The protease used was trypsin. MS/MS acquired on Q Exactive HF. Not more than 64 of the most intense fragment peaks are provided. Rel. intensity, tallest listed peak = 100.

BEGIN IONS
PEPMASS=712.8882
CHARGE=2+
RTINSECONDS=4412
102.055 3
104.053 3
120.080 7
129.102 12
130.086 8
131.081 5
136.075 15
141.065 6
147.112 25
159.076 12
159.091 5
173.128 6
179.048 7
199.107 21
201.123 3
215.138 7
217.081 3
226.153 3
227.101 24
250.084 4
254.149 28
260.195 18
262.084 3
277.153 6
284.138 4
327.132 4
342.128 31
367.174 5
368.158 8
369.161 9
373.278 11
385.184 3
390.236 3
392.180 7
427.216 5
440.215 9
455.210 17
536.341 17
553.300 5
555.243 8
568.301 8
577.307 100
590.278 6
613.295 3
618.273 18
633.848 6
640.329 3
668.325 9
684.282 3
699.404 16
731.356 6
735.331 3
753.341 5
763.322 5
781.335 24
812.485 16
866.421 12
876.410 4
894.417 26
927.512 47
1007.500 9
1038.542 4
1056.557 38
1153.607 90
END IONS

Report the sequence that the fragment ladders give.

The uncharged mass of the precursor at m/z 712.8882 (2+) is 1423.762 Da.

y series, C-terminal end first, starting from the mass of water plus a proton (19.018):
y1 147.112: +128.094 = K
y2 260.195: +113.083 = L/I
y3 373.278: +113.083 = L/I
y4 536.341: +163.063 = Y
y5 699.404: +163.063 = Y
y6 812.485: +113.081 = L/I
y7 927.512: +115.027 = D
y8 1056.557: +129.045 = E
y9 1153.607: +97.050 = P
From the end of the y ladder to the whole peptide (MH+): 271.16 = an unassigned stretch

What the steps support is [271.16 Da]PEDLYYLLK; they leave the rest open. L = Leu or Ile.

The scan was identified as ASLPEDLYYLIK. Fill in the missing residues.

ASL accounts for the 271.16 gap (calc. 271.153).
Calculated mass 1423.760 Da; observed 1423.762 Da.

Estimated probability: 99%
Assignments: y9 2+ at 577.31, y9 at 1153.61, y7 at 927.51, y8 at 1056.56, PED internal at 342.13, b3-H2O at 254.15, y1 at 147.11, PEDLYY internal at 781.34, PE internal at 227.10, PE-CO internal at 199.11, y2 at 260.20, PEDLY internal at 618.27, y4 at 536.34, LPED internal at 455.21, y5 at 699.40, y6 at 812.49, immonium Y at 136.08, b2 at 159.08, y1-H2O at 129.10, y3 at 373.28, LYY internal at 440.22, y1-NH3 at 130.09, DLYY internal at 555.24, y9-H2O 2+ at 568.30, DLY internal at 392.18, LY internal at 277.15, b2-H2O at 141.07, SL-CO internal at 173.13, y10 2+ at 633.85, SLPE internal at 427.22, a2 at 131.08, LYYL internal at 553.30, YY internal at 327.13, y8-H2O at 1038.54, SL internal at 201.12, immonium E at 102.06, YLI internal at 390.24